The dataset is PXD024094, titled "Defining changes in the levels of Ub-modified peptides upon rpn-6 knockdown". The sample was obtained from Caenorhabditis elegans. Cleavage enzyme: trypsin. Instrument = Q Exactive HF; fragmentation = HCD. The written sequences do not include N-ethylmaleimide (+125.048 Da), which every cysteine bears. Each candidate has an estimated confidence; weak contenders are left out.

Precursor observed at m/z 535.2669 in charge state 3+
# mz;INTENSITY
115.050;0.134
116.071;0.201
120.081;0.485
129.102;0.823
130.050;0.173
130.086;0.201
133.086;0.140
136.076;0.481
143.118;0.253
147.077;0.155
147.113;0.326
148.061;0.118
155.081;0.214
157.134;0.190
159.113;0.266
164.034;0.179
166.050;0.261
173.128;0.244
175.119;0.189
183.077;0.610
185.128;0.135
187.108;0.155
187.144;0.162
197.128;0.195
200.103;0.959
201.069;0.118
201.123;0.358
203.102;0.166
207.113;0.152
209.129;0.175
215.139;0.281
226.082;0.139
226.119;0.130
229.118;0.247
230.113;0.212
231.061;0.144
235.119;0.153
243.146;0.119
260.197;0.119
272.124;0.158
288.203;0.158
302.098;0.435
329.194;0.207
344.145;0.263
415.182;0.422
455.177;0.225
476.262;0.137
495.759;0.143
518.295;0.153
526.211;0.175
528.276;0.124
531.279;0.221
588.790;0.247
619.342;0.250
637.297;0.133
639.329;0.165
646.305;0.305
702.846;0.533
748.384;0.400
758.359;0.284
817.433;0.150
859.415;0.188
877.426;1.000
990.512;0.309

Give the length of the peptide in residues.
14 residues in total.

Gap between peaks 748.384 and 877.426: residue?
That is a gap of 129.042, so it matches glutamate (E) (residue mass 129.043).

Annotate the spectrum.
- 147.113: y1
- 518.295: y4
- 619.342: y5
- 748.384: y6
- 877.426: y7
- 990.512: y8
- 495.759: y8(2+)
- 531.279: y9(2+)
- 588.790: y10(2+)
- 646.305: y11(2+)
- 702.846: y12(2+)
- 200.103: b2
- 129.102: y1-H2O
- 130.086: y1-NH3
- 859.415: y7-H2O
- 637.297: y11-H2O(2+)
- 758.359: y13-NH3(2+)
- 183.077: b2-NH3
- 526.211: b5-NH3
- 302.098: int DDA
- 344.145: int LDD
- 415.182: int LDDA

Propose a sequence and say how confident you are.
- AQLDDAIEETNKEK [0.99]

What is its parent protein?
Myosin-11 (nmy-2, G5EBY3), residues 1128 to 1141.

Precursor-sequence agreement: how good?
The error is +3.2 ppm, given a calculated m/z of 535.2652.